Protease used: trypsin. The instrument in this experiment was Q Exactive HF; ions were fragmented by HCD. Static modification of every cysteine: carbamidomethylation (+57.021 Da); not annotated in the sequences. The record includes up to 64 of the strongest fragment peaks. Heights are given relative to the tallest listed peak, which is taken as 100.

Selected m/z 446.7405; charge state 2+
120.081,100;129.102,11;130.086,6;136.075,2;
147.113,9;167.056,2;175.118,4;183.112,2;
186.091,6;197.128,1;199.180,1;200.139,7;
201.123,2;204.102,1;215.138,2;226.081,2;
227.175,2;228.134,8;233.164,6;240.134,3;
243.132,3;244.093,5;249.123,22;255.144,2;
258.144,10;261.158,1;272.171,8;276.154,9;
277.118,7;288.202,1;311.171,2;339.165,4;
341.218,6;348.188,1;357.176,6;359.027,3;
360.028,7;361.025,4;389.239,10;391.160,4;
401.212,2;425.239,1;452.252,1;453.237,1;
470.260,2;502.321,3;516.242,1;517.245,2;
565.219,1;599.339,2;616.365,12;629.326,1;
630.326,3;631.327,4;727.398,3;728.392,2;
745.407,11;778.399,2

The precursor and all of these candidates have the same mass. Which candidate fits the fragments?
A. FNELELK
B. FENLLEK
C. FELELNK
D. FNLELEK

Candidate B: FENLLEK. The number of matched b and y ions is 5 for A, 8 for B, 5 for C and 4 for D.

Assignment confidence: 0.99
Marked peaks: y1+ at 147.113, y2+ at 276.154, y3+ at 389.239, y4+ at 502.321, y5+ at 616.365, y6+ at 745.407, b2+ at 277.118, b3+ at 391.160, y1-H2O+ at 129.102, y1-NH3+ at 130.086, y2-H2O+ at 258.144, y5-NH3+ at 599.339, y6-H2O+ at 727.398, a2+ at 249.123, internal LL-CO at 199.180, internal NL-CO at 200.139, internal LE-CO at 215.138, internal EN-H2O at 226.081, internal LL at 227.175, internal NL at 228.134, internal LE at 243.132, internal EN at 244.093, internal ENL-H2O at 339.165, internal NLL at 341.218, internal ENL at 357.176, internal ENLL at 470.260, imm(F) at 120.081